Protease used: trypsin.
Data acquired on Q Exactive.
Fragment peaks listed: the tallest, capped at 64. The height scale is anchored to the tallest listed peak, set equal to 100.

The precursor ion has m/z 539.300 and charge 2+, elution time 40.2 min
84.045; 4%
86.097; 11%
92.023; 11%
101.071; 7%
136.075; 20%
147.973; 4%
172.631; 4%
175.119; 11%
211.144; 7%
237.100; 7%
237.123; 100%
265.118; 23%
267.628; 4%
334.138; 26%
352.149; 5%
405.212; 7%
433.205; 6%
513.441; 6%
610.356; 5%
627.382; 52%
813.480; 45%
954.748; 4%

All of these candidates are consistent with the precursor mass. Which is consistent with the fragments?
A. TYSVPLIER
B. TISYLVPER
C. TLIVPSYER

Candidate A. b and y ions matched in the spectrum: 5 for A, 1 for B and 1 for C.

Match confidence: firm
Labelled peaks: y1 175.119, y5 627.382, y7 813.480, b2 265.118, b3 352.149, y5-NH3 610.356, b3-H2O 334.138, b4-H2O 433.205, a2 237.123, internal PL 211.144, imm. E-H2O 84.045, imm. L/I 86.097, imm. Y 136.075